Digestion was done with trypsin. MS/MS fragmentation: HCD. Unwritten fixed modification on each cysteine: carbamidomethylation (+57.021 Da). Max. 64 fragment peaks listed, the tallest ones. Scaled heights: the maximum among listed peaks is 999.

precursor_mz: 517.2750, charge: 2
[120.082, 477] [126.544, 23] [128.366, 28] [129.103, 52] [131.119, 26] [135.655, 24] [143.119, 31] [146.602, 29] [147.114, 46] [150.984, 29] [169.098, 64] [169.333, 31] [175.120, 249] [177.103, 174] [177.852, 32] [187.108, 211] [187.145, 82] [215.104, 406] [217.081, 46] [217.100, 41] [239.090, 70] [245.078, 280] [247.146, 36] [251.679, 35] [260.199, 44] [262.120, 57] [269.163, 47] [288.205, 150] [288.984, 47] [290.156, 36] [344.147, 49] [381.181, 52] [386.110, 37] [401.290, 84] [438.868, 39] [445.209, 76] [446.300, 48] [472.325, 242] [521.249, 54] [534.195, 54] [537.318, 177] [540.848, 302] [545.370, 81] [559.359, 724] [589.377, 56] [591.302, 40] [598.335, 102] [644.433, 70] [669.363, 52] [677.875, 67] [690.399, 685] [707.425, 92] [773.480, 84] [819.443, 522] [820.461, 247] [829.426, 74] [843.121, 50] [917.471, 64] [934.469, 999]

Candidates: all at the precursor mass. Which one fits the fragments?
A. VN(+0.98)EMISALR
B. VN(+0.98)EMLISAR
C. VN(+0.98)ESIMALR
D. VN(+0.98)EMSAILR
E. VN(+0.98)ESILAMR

D, sequence VN(+0.98)EMSAILR. How many b and y ions match? 8 for A, 7 for B, 7 for C, 10 for D and 6 for E.

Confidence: confident
Peak assignments:
ion	m/z
y1	175.120
a2	187.108
b2	215.104
N(+0.98)E-CO internal	217.081
N(+0.98)E internal	245.078
y2	288.205
b3	344.147
y3	401.290
y4	472.325
y5	559.359
y6	690.399
y7	819.443
y8	934.469